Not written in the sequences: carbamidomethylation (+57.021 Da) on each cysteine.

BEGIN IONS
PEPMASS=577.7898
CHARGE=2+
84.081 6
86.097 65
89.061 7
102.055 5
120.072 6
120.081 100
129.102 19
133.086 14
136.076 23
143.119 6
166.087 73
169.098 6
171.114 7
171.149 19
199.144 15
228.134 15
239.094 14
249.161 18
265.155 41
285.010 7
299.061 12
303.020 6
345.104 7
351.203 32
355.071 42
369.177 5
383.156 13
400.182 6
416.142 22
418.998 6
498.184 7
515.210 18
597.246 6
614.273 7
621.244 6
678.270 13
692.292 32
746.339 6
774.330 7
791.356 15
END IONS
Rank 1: YIDDNAVVVF
Est. probability: 99%
Elemental formula: C54H79N11O17
Matched intensity: 63%
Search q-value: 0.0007
Neutral mass: 1153.565 Da
Termini: one end was not made by the enzyme
Order taken from the database: Y1-N5
Fragment assignments: 166.087 y1, 265.155 y2, 621.244 b5, 692.292 b6, 791.356 b7, 774.330 b7-17, 249.161 a2, 143.119 internal AV-28, 171.114 internal AV, 171.149 internal VV-28, 199.144 internal VV, 345.104 internal DDN, 400.182 internal DNAV, 416.142 internal DDNA, 86.097 imm(L/I), 120.081 imm(F), 136.076 imm(Y)

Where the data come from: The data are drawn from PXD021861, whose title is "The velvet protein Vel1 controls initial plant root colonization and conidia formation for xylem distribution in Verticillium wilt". The sample is from Verticillium dahliae JR2. Recorded for this sample: strain: JR2; material: mycelium; medium: potato dextrose medium; time: 72 h growth; extract: GFP-Trap affinity pull-down. Proteins were proteolysed with trypsin. MS instrument: Q Exactive HF. Charge deconvolution was applied to those fragments whose charge was readable.